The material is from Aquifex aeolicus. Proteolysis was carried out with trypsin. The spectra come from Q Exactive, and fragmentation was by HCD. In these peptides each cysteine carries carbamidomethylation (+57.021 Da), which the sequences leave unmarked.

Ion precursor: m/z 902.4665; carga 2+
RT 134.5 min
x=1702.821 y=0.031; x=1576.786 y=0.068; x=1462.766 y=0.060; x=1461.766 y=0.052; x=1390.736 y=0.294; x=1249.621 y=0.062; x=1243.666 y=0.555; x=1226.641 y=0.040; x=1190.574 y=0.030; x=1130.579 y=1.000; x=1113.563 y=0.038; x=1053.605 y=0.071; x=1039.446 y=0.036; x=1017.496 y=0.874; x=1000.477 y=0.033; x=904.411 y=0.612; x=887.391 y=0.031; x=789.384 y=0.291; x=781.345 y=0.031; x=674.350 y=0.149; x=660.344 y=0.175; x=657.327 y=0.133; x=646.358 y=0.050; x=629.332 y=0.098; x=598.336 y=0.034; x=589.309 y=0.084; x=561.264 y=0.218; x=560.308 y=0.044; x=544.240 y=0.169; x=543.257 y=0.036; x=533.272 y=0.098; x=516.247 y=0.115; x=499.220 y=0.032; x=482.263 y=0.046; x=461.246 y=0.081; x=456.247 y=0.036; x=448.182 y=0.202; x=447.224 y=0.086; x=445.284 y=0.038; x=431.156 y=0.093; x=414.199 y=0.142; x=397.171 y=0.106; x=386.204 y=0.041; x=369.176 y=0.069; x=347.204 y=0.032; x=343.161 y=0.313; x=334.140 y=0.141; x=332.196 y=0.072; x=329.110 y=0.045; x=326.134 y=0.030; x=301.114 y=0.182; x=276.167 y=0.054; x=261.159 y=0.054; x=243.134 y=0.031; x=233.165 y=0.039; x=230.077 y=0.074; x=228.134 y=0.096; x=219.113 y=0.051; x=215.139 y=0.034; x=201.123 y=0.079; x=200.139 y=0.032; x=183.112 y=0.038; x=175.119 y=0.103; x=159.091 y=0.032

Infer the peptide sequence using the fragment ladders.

For precursor m/z 902.4665 and charge 2+: neutral mass 1802.918 Da.

Starting from water plus a proton (19.018), the y series reads from the C-terminus:
y1 175.119: +156.101 = R
y2 276.167: +101.048 = T
y3 347.204: +71.037 = A
y4 461.246: +114.042 = N
y5 589.309: +128.063 = Q
y6 660.344: +71.035 = A
y7 789.384: +129.040 = E
y8 904.411: +115.027 = D
y9 1017.496: +113.085 = L/I
y10 1130.579: +113.083 = L/I
y11 1243.666: +113.087 = L/I
y12 1390.736: +147.070 = F
y13 1461.766: +71.030 = A
y14 1576.786: +115.020 = D
Beyond the last y ion, up to the whole peptide (MH+): 227.14 = a gap that fits A + R, or L/I + N, or Q + V (order open)

b series, reading in from the N-terminus, initial value a proton (1.007):
b2 228.134: +227.127 = a gap that fits A + R, or L/I + N, or Q + V (order open)
b3 343.161: +115.027 = D
b4 414.199: +71.038 = A
b5 561.264: +147.065 = F
b6 674.350: +113.086 = L/I

Result: [227.127 Da]DAFLLLDEAQNATR, incomplete where a mass is shown. Read L as L or I.

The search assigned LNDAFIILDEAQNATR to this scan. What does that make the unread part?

LN weighs 227.127, for the gap of 227.127.
Peptide mass: 1802.916 Da (calculated).

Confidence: high
Peak identities: 1130.58 (y10+) | 1017.50 (y9+) | 904.41 (y8+) | 1243.67 (y11+) | 343.16 (b3+) | 1390.74 (y12+) | 789.38 (y7+) | 561.26 (b5+) | 448.18 (int. NDAF) | 301.11 (int. NDA) | 660.34 (y6+) | 544.24 (b5-NH3+) | 674.35 (b6+) | 414.20 (b4+) | 334.14 (int. DAF) | 657.33 (b6-NH3+) | 397.17 (b4-NH3+) | 175.12 (y1+) | 533.27 (a5+) | 228.13 (b2+) | 447.22 (int. DAFI) | 589.31 (y5+) | 461.25 (y4+) | 230.08 (int. ND) | 332.20 (int. AFI) | 1576.79 (y14+) | 1462.77 (y13+ isotope) | 276.17 (y2+) | 261.16 (int. FI) | 1461.77 (y13+) | 219.11 (int. AF) | 646.36 (a6+) | 386.20 (a4+) | 1226.64 (y11-NH3+) | 233.17 (int. FI-CO) | 1113.56 (y10-NH3+) | 445.28 (int. AFII) | 543.26 (b5-H2O+) | 1000.48 (y9-NH3+) | 200.14 (a2+) | 347.20 (y3+) | 887.39 (y8-NH3+) | 326.13 (b3-NH3+)